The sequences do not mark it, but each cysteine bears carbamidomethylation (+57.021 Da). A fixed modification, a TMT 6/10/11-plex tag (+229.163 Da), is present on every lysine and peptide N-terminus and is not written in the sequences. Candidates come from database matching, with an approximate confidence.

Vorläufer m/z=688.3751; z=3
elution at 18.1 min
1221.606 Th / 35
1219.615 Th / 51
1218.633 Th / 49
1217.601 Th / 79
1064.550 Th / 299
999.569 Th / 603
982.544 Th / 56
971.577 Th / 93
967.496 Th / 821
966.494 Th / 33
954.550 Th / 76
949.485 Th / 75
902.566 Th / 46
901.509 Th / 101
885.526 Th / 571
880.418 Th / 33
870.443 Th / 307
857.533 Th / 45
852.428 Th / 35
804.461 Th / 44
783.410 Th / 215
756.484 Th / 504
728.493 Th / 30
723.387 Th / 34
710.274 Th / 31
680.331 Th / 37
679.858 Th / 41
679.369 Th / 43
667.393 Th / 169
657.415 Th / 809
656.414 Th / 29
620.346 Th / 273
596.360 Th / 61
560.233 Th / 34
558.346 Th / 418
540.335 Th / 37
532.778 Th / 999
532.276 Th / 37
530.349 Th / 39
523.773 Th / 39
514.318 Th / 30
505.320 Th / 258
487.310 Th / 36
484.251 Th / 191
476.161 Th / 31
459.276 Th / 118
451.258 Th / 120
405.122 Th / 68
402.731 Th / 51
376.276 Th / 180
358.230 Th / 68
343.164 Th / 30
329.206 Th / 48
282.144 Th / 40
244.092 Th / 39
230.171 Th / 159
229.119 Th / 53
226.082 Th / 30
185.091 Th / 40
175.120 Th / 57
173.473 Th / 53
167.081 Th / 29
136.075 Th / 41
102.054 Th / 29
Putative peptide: QTVVVENPPSYDEK (0.99)
Theoretical neutral mass: 2062.0988 Da
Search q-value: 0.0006
From protein: Zinc finger LSD1-type domain-containing protein (CHLRE_12g517350v5, A8J6A2)
Organism: Chlamydomonas reinhardtii
Precursor neutral mass: 2062.103 Da
Residues whose order the peaks leave open: none
Matched peaks:
| m/z | ion |
|---|---|
| 532.778 | y7²⁺ |
| 967.496 | y6 |
| 657.415 | b4 |
| 999.569 | b7 |
| 885.526 | b6 |
| 756.484 | b5 |
| 558.346 | b3 |
| 870.443 | y5 |
| 1064.550 | y7 |
| 620.346 | y3 |
| 505.320 | y2 |
| 783.410 | y4 |
| 484.251 | y6²⁺ |
| 376.276 | y1 |
| 230.171 | tag ion |
| 459.276 | b2 |
| 971.577 | a7 |
| 949.485 | y6-H2O |
| 358.230 | b1 |
| 982.544 | b7-NH3 |
| 229.119 | internal VE |
| 857.533 | a6 |
| 136.075 | Imm-Y |
| 282.144 | internal PPS |
| 185.091 | internal PS |
| 244.092 | internal EN |
| 523.773 | y7-H2O²⁺ |
| 530.349 | a3 |
| 540.335 | b3-H2O |
| 487.310 | y2-H2O |
| 852.428 | y5-H2O |
| 560.233 | internal PPSYD |
| 226.082 | internal EN-H2O |
| 343.164 | internal VEN |
| 728.493 | a5 |
| 167.081 | internal PS-H2O |
| 102.054 | Imm-E |

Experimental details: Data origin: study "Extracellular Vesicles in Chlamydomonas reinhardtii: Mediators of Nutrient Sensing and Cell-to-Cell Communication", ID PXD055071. Organism: Chlamydomonas reinhardtii. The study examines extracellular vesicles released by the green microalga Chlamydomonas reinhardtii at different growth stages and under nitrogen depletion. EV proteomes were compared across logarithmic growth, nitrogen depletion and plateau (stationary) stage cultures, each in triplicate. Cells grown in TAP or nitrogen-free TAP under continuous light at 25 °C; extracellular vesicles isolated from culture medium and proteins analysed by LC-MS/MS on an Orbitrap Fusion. Sample conditions: material: extracellular vesicles from culture medium. The digestion used trypsin. Acquisition details: instrument Orbitrap Fusion, fragmentation HCD.